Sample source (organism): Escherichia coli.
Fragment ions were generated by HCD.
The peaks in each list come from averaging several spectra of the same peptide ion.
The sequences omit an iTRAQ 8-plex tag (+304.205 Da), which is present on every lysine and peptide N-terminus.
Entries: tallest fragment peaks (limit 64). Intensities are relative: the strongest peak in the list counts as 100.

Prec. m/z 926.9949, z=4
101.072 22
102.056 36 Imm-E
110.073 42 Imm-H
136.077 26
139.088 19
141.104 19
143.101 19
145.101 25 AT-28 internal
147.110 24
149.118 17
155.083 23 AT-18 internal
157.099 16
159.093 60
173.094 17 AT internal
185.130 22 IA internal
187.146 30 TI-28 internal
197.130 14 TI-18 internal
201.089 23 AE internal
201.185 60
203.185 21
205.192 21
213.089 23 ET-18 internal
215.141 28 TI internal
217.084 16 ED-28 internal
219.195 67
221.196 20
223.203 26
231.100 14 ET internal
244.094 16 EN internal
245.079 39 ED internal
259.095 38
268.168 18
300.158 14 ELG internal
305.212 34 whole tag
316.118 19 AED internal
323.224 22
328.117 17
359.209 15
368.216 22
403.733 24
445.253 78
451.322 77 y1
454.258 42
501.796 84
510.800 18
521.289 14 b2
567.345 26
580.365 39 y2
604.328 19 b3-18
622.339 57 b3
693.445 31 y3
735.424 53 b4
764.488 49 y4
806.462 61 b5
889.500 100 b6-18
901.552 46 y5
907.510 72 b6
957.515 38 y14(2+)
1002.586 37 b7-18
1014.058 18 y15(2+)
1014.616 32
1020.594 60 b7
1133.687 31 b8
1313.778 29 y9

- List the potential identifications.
  * SETIATLLAEDETLDENELGEILHAIEK (prob. 99%)

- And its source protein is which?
  Polyribonucleotide nucleotidyltransferase (pnp, P05055), residues 275 to 302.

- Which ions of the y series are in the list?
  y1, y2, y3, y4, y5, y9, y14 and y15.

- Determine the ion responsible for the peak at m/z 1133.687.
  m/z 1133.687 is identified as b8, representing the first 8 residues (SETIATLL), charge 1+.